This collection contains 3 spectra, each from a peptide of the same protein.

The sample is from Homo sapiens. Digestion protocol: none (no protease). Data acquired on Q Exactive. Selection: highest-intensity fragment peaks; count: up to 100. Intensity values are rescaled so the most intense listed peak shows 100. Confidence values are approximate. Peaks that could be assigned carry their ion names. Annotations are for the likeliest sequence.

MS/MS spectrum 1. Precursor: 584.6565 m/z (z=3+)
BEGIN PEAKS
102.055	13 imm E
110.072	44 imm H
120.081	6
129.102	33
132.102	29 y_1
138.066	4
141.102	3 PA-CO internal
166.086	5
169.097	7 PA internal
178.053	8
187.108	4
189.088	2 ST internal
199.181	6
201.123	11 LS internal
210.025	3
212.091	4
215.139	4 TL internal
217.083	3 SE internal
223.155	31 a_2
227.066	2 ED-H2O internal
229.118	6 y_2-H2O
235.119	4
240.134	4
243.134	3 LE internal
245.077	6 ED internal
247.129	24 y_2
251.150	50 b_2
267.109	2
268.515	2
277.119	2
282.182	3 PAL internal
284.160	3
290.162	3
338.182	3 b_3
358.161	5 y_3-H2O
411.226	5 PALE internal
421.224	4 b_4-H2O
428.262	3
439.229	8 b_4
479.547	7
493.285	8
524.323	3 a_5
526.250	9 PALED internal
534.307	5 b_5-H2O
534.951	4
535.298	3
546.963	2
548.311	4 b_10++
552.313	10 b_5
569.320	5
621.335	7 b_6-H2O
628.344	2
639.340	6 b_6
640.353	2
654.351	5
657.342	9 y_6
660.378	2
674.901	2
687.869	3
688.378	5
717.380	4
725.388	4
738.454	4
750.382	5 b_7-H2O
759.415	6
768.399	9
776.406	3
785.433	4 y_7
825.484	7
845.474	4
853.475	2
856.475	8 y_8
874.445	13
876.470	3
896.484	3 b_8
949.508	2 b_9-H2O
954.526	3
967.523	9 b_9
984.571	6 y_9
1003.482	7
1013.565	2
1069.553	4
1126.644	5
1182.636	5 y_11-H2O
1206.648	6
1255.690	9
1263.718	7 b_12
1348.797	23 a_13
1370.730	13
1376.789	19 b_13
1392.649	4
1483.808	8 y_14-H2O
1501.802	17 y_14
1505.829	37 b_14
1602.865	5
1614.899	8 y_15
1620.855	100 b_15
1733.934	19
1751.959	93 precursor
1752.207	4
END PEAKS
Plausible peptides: {"HLSTLSEKAKPALEDL": "very high"}

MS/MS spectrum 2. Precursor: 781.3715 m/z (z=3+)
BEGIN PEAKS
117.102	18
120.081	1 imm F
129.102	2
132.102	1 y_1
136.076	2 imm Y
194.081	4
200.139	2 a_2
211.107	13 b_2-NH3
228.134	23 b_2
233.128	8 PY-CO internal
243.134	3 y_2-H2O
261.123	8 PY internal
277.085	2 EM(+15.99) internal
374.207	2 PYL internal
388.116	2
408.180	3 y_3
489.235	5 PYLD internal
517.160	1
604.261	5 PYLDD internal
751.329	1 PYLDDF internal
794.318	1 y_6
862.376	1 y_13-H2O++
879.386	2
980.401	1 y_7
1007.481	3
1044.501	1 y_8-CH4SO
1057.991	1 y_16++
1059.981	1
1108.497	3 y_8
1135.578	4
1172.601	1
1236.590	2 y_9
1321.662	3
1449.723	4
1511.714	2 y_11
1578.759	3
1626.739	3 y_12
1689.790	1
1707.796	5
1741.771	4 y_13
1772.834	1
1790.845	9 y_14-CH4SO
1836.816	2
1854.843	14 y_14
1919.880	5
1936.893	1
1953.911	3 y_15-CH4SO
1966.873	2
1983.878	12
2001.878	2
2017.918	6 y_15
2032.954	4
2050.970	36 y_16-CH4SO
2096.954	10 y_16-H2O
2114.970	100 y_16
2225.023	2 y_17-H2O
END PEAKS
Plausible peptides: {"VQPYLDDFQKKWQEEM(+15.99)EL": "very high"}

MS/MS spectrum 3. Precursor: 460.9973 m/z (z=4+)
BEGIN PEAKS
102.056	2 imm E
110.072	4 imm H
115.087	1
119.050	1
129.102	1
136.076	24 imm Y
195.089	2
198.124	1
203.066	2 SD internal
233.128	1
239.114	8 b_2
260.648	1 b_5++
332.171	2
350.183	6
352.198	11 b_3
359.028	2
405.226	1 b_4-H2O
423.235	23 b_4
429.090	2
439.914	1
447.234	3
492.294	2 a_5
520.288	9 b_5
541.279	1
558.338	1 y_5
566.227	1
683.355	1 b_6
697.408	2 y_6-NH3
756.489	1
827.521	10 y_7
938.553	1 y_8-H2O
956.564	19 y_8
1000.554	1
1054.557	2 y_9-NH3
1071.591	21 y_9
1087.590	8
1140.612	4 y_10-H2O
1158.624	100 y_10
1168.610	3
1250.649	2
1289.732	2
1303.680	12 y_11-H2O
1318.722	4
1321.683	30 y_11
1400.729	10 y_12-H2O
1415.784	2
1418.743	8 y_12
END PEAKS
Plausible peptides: {"THLAPYSDELRQRLAA": "very high"}

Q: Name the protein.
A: Apolipoprotein A-I (APOA1, P02647).

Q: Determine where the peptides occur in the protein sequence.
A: VQPYLDDFQKKWQEEMEL (121-138), THLAPYSDELRQRLAA (185-200), HLSTLSEKAKPALEDL (223-238).

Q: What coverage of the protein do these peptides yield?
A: Out of 267 residues, 50; that is 19%.